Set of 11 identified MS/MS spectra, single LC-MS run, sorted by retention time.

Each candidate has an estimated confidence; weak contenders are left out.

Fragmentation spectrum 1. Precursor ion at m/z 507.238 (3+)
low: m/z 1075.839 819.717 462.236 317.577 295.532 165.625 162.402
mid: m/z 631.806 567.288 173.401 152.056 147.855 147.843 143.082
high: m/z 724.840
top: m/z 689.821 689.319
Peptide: AADQ[Deamidated]LRSDAESEAR (prob. 0.90)
Assignments: 143.082 b2, 462.236 y4, 567.288 y10^2, 631.806 y11^2, 689.319 y12^2, 689.821 y12^2+i, 724.840 y13^2

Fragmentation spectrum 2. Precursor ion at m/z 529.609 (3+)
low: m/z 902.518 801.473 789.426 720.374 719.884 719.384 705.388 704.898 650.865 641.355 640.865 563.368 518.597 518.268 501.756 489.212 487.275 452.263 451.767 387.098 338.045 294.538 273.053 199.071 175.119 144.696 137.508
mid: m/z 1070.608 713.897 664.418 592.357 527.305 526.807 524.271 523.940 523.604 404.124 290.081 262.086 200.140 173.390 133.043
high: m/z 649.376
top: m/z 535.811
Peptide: C[Carbamidomethyl]ENLPATHTFLKR (prob. 0.99)
Termini: one end was not made by the enzyme
Assignments: 133.043 a1, 175.119 y1, 200.140 y3-NH3^2, 262.086 a2, 290.081 b2, 387.098 b3-NH3, 404.124 b3, 451.767 y7^2, 487.275 y8^2, 523.604 p-H2O^3, 523.940 p-NH3^3, 524.271 p-NH3^3+i, 526.807 y9-H2O^2, 527.305 y9-NH3^2, 535.811 y9^2, 563.368 y4, 592.357 y10^2, 640.865 y11-NH3^2, 649.376 y11^2, 664.418 y5, 704.898 y12-H2O^2, 705.388 y12-NH3^2, 713.897 y12^2, 801.473 y6, 902.518 y7, 1070.608 y9

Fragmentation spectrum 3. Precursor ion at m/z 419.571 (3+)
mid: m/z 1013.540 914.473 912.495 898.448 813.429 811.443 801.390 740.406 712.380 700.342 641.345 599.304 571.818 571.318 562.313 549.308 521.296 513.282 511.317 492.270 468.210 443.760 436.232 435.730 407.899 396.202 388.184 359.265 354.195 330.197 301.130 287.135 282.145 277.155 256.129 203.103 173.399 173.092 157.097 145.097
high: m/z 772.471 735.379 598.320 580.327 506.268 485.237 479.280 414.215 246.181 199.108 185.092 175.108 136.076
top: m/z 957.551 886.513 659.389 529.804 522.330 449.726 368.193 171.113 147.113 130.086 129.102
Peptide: PTTANIHYLVK (prob. 0.99)
Termini: one end was not made by the enzyme
Assignments: 129.102 y1-H2O, 130.086 y1-NH3, 136.076 imm. Y, 145.097 int(TA-CO), 147.113 y1, 171.113 a2, 173.092 int(TA), 175.108 int(TT-CO), 185.092 int(TT-H2O), 199.108 b2, 203.103 int(TT), 246.181 y2, 277.155 int(YL), 282.145 b3-H2O, 287.135 int(TAN), 301.130 int(HY), 330.197 y5^2, 359.265 y3, 368.193 b7^2, 388.184 int(TTAN), 414.215 int(IHY), 436.232 int(ANIH), 443.760 y7^2, 449.726 b8^2, 468.210 b5-NH3, 479.280 y8^2, 485.237 b5, 506.268 b9^2, 513.282 int(HYLV), 521.296 y9-NH3^2, 522.330 y4, 529.804 y9^2, 571.318 y10-H2O^2, 571.818 y10-NH3^2, 580.327 y10^2, 598.320 b6, 659.389 y5, 735.379 b7, 772.471 y6, 886.513 y7, 898.448 b8, 957.551 y8

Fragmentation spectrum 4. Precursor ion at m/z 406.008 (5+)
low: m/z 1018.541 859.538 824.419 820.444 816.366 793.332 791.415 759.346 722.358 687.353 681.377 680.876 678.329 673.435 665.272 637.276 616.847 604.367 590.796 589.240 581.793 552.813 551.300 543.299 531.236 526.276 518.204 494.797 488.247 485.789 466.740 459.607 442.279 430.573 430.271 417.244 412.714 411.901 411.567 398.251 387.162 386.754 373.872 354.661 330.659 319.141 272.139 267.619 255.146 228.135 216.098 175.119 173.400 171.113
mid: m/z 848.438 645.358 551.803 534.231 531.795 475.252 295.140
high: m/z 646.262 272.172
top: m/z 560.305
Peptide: FDRDMAGLGLARPHSEPR selected as M+1 (prob. 0.99)
Assignments: 171.113 int(GL), 175.119 y1, 228.135 int(GLG), 255.146 y2-NH3, 267.619 b4^2, 272.172 y2, 373.872 y10^3, 387.162 int(DRD), 398.251 int(GLAR), 411.567 y11^3, 411.901 y11^3+i, 430.573 y12^3, 466.740 y8-NH3^2, 475.252 y8^2, 488.247 y4, 518.204 int(DRDM), 531.795 y9^2, 534.231 b4, 551.300 y10-H2O^2, 551.803 y10-H2O^2+i, 560.305 y10^2, 616.847 y11^2, 637.276 a5, 645.358 y12^2, 665.272 b5, 680.876 y13^2, 681.377 y13^2+i, 722.358 y6, 793.332 b7

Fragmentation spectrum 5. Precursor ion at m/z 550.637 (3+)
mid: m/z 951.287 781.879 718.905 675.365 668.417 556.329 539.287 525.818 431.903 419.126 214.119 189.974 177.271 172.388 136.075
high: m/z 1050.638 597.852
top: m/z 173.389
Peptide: VNNQGSPTAILAHTVK (prob. 0.90)
Termini: one end was not made by the enzyme
Assignments: 214.119 b2, 525.818 y10^2, 597.852 y12^2, 668.417 y6, 718.905 y14^2, 1050.638 y10

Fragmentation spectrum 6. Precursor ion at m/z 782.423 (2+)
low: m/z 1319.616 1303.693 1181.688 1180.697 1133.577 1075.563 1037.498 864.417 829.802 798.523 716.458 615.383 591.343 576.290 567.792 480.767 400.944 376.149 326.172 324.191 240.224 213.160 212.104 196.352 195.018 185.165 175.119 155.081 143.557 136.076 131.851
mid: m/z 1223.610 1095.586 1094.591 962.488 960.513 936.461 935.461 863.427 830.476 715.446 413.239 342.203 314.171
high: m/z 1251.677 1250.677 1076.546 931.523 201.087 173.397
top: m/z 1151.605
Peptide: AEIVGYTN[Deamidated]NLSLIR (prob. 0.98)
Assignments: 136.076 imm. Y, 175.119 y1, 185.165 int(IV-CO), 201.087 b2, 213.160 int(IV), 314.171 b3, 324.191 int(EIV-H2O), 342.203 int(EIV), 413.239 b4, 567.792 y10-NH3^2, 715.446 y6, 830.476 y7, 931.523 y8, 1094.591 y9, 1095.586 y9+i, 1151.605 y10, 1250.677 y11, 1251.677 y11+i

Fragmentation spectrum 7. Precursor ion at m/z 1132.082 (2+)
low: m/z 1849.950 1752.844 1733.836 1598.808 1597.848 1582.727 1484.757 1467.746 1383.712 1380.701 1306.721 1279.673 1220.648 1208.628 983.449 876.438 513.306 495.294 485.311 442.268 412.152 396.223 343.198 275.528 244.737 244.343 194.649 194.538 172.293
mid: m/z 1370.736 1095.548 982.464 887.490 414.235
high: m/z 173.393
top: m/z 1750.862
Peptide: ATGLAVPADSTAIIANYGSDSIR (prob. 0.90)
Termini: one end was not made by the enzyme
Assignments: 343.198 b4, 396.223 b5-H2O, 414.235 b5, 485.311 a6, 495.294 b6-H2O, 513.306 b6, 982.464 y9, 1095.548 y10, 1208.628 y11, 1279.673 y12, 1380.701 y13, 1467.746 y14, 1733.836 y17-NH3, 1750.862 y17, 1849.950 y18

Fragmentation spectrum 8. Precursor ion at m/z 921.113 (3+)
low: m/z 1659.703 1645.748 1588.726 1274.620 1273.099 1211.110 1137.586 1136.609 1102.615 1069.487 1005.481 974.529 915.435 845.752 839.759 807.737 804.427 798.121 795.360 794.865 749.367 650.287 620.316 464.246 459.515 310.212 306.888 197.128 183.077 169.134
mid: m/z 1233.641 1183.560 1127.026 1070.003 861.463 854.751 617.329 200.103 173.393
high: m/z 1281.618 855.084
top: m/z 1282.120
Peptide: AQPVIDEEQYYHDAQLGALWTASR (prob. 0.90)
Termini: one end was not made by the enzyme
Assignments: 183.077 b2-NH3, 200.103 b2, 310.212 int(PVI), 620.316 y5, 794.865 b13^2, 795.360 b13^2+i, 804.427 y7, 854.751 y22^3, 855.084 y22^3+i, 861.463 y8, 915.435 p-NH3^3, 974.529 y9, 1069.487 y18^2, 1102.615 y10, 1127.026 y19^2, 1183.560 y20^2, 1273.099 y22-NH3^2, 1281.618 y22^2, 1282.120 y22^2+i, 1659.703 b14

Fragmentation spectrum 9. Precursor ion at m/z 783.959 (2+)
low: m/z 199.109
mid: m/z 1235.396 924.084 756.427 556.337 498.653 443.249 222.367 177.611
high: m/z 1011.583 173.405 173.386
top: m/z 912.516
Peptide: TVIELVGVEPQ[Deamidated]LLR (prob. 0.85)
Assignments: 443.249 b4, 556.337 b5, 756.427 y6, 912.516 y8, 1011.583 y9

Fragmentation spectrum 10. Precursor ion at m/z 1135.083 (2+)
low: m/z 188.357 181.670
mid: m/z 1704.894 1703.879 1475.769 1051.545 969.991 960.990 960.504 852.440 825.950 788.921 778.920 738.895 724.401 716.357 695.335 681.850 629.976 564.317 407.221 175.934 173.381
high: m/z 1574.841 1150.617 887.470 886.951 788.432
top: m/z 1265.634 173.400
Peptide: ILAHELASSEVDPLVESFLAE (prob. 0.90)
Termini: one end was not made by the enzyme
Assignments: 564.317 b5, 681.850 b13^2, 695.335 y6, 778.920 b15-H2O^2, 852.440 b16^2, 886.951 b17-H2O^2, 960.504 b18-H2O^2, 1051.545 b10, 1150.617 b11, 1265.634 b12, 1475.769 b14, 1574.841 b15, 1703.879 b16, 1704.894 b16+i

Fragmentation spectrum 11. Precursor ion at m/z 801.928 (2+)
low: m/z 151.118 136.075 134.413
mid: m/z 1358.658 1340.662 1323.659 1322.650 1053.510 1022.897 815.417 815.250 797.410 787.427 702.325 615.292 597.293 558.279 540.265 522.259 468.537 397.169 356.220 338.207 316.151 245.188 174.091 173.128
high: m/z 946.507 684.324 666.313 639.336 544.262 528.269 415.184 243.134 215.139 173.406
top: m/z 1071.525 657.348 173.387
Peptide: ELLSDVPTTDLSSIL (prob. 0.90)
Termini: one end was not made by the enzyme
Assignments: 215.139 a2, 243.134 b2, 245.188 y2, 316.151 int(LSD), 338.207 b3-H2O, 356.220 b3, 415.184 int(PTTD), 528.269 int(PTTDL), 540.265 b5-H2O, 558.279 b5, 639.336 b6-H2O, 657.348 b6, 946.507 y9, 1053.510 b10-H2O, 1071.525 b10, 1340.662 b13-H2O, 1358.658 b13

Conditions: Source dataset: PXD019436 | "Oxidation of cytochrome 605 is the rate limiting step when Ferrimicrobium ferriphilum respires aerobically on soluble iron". Organism: Ferrimicrobium acidiphilum DSM 19497. Sample conditions: run type: fraction series; strain: DSM 19497; material: cells; fraction: basic reverse phase fraction 10. The digestion used trypsin. Peptides were fragmented with HCD and the spectra were recorded on Orbitrap Fusion.